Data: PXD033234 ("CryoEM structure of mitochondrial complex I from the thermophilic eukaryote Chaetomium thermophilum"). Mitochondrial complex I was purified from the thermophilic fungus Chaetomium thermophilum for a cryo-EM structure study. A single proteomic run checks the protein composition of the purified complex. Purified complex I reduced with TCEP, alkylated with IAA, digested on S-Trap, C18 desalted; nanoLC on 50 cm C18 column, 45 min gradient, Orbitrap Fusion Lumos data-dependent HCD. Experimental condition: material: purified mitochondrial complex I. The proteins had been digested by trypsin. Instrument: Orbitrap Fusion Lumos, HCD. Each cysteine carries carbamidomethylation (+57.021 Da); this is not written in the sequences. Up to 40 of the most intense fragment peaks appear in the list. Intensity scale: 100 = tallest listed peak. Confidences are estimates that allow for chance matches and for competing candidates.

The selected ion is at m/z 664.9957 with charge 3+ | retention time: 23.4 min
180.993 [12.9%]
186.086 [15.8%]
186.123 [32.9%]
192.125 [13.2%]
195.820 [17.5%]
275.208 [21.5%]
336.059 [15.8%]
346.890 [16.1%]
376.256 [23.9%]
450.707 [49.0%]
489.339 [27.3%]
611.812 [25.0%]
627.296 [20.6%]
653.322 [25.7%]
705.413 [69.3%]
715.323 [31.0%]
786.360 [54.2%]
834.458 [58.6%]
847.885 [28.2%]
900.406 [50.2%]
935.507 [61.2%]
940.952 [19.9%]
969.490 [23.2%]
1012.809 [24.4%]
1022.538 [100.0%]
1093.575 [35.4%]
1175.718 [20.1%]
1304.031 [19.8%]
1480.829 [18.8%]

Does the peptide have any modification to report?
The answer is no.

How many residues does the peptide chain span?
It contains 19 residues.

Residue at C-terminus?
Lysine (K)

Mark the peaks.
ion	m/z
y(2) +KK	275.21
y(3) +T	376.26
y(4) +L	489.34
y(6) +TD	705.41
y(7) +E	834.46
y(8) +T	935.51
y(9) +S	1022.54
y(10) +A	1093.58
y(16)++	847.89
y(18)+++ +GK	627.30
b(7)	715.32
b(8) +A	786.36
b(9) +N	900.41
b(9)++	450.71
internal AN	186.09
internal GK	186.12

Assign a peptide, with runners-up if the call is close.
1) IGKGDDEANASTETDLTKK (confidence 99%)